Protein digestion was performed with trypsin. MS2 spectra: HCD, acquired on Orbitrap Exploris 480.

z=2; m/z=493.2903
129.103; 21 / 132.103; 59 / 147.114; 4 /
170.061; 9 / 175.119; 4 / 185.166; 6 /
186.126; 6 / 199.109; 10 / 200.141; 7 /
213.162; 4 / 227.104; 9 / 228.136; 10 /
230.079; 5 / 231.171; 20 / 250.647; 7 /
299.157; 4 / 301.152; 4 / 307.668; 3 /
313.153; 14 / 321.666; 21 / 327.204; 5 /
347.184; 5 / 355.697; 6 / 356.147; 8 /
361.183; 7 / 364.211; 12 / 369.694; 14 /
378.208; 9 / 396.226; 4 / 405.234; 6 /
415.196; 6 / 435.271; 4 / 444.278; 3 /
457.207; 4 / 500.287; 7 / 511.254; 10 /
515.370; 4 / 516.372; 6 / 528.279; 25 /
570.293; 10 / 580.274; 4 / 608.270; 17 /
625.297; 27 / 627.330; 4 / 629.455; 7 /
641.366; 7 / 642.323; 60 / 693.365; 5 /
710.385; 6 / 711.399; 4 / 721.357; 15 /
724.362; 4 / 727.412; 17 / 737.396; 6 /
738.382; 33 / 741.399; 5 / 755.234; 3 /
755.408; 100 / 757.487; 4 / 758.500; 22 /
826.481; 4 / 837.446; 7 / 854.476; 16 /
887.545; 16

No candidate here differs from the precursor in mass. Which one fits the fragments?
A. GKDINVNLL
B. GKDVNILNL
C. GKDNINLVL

GKDNINLVL (C).

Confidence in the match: 0.99
Interpreted peaks: 132.10: y1, 231.17: y2, 186.13: b2, 301.15: b3, 415.20: b4, 528.28: b5, 642.32: b6, 321.67: b6²⁺, 755.41: b7, 378.21: b7²⁺, 854.48: b8, 213.16: y2-H2O, 511.25: b5-NH3, 625.30: b6-NH3, 313.15: b6-NH3²⁺, 737.40: b7-H2O, 738.38: b7-NH3, 369.69: b7-NH3²⁺, 837.45: b8-NH3, 500.29: a5, 727.41: a7, 826.48: a8, 200.14: int(NI-CO), 228.14: int(NI), 230.08: int(DN), 327.20: int(NLV), 457.21: int(DNIN)